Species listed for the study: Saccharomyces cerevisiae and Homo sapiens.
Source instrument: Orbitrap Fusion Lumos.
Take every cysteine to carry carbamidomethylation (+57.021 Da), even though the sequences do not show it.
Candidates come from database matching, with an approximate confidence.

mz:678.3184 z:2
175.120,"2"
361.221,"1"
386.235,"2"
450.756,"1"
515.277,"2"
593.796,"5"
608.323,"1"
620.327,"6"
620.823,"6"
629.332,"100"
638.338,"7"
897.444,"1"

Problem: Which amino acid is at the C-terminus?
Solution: Arginine, i.e. R.

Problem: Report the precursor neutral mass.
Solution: M = (m/z − 1.00728) × 2 = 1354.622 Da.

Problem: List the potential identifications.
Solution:
#1 VEEEKRGS(+79.97)VSR - good

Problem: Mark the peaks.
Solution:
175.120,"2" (y1)
361.221,"1" (y3)
386.235,"2" (y7-H3PO4^2+)
450.756,"1" (y8-H3PO4^2+)
515.277,"2" (y9-H3PO4^2+)
593.796,"5" (?)
608.323,"1" (?)
620.327,"6" (?)
620.823,"6" (?)
629.332,"100" (precursor-H3PO4^2+)
638.338,"7" (?)
897.444,"1" (b8-H3PO4)

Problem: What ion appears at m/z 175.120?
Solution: The ion y1 gives the peak at m/z 175.120; it corresponds to the last residue (R), charge 1+.

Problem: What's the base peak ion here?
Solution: The ion at m/z 629.332 is precursor-H3PO4^2+, corresponding to the whole peptide after loss of phosphoric acid.

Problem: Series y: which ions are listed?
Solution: y1 and y3.